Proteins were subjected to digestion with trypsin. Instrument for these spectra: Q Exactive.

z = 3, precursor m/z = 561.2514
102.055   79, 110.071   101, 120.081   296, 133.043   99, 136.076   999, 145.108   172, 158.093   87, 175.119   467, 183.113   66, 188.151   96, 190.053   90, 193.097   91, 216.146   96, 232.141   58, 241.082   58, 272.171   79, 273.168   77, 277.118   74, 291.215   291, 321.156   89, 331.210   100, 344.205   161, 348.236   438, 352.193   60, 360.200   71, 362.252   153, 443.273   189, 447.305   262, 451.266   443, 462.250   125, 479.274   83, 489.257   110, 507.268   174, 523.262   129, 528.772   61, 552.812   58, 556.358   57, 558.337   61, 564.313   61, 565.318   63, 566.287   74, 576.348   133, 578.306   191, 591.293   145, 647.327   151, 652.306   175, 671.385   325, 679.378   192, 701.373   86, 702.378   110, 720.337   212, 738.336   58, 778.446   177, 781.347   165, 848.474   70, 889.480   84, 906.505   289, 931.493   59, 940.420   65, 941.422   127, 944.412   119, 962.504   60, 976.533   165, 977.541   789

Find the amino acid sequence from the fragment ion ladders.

From precursor m/z 561.2514 and charge 3+, the neutral mass comes to 1680.732 Da.

Reading the y ions from the C-terminus, with water plus a proton (19.018) as the start:
y1 175.119: +156.101 = R
y? 523.262: +348.143 = residues left unassigned
y? 652.306: +129.044 = E
y? 781.347: +129.041 = E
y? 944.412: +163.065 = Y
How far from the last y ion to MH+? 737.33 = residues left unassigned

b ladder from the N-terminus, baseline proton = 1.007:
b? 273.168: +272.161 = a gap that may be Q, or A + G, after taking off the terminal +144.10 (this step gives no order)
b? 360.200: +87.032 = S
b? 507.268: +147.068 = F
b? 578.306: +71.038 = A
b? 738.336: +160.030 = C(+57.02)

Partial sequence: [272.161 Da]SFAC(+57.02)YEE[348.143 Da]R.

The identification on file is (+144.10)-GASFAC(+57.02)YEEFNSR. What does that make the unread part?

272.161: (+144.10)-GA, 272.161 by calculation
348.143: FNS, 348.143 by calculation
Whole peptide: calculated 1680.732 Da, measured 1680.732.

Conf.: almost certain
Fragment annotation: 102.055 Imm-E, 120.081 Imm-F, 133.043 Imm-C(cam), 136.076 Imm-Y, 145.108 intact tag, 158.093 y1-NH3, 175.119 y1, 273.168 b2, 360.200 b3, 479.274 a4, 489.257 b4-H2O, 507.268 b4, 523.262 y4, 578.306 b5, 652.306 y5, 738.336 b6, 781.347 y6, 944.412 y7